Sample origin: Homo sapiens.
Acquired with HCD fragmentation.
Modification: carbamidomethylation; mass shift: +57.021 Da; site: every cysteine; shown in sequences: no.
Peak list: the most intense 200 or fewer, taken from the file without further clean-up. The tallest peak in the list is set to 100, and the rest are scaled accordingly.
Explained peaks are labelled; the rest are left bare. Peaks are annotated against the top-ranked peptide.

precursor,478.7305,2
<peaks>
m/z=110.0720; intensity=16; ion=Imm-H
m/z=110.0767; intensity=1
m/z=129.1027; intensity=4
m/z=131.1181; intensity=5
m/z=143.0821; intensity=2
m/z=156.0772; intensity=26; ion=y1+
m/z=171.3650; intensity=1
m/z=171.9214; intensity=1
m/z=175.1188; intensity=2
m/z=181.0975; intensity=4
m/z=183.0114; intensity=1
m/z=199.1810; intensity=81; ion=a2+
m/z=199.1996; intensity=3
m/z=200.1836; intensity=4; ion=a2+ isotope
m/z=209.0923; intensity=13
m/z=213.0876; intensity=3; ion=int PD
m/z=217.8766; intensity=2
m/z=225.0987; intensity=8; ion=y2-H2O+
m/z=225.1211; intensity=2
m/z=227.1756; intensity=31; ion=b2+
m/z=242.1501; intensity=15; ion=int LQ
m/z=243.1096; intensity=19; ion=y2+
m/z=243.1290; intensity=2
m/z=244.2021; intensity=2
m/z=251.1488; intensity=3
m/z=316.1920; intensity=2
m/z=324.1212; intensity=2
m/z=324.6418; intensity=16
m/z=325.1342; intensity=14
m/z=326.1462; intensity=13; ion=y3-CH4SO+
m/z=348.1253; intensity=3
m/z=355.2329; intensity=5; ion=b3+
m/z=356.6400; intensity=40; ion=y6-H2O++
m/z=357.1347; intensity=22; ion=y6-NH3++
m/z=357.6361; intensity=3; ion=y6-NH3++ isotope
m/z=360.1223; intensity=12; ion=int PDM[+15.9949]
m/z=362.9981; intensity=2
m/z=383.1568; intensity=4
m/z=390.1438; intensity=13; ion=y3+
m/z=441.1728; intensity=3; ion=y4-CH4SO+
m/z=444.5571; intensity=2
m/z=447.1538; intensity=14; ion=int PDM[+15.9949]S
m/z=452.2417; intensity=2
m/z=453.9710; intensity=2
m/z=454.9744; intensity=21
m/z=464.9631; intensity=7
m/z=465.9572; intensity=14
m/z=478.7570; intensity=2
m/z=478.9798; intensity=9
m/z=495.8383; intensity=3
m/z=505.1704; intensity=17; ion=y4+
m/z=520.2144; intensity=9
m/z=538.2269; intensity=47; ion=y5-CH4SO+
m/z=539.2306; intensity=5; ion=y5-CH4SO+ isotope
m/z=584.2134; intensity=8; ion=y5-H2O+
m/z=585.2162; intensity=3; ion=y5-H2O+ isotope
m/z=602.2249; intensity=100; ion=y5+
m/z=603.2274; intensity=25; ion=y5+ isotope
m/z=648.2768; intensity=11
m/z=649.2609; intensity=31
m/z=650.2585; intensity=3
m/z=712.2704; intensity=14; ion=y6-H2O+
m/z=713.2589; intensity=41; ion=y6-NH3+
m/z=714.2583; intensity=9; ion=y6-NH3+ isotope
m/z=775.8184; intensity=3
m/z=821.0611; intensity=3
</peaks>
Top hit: LLQPDM[+15.9949]SH [99%]
Chemical formula: C40H65N11O14S
Calculated monoisotopic mass: 955.4433 Da
Precursor mass error: +3.3 ppm
Cleavages seen: 6 of 7
Species: Homo sapiens
Observed mass: 955.446 Da
Order not fixed by the main ion series: none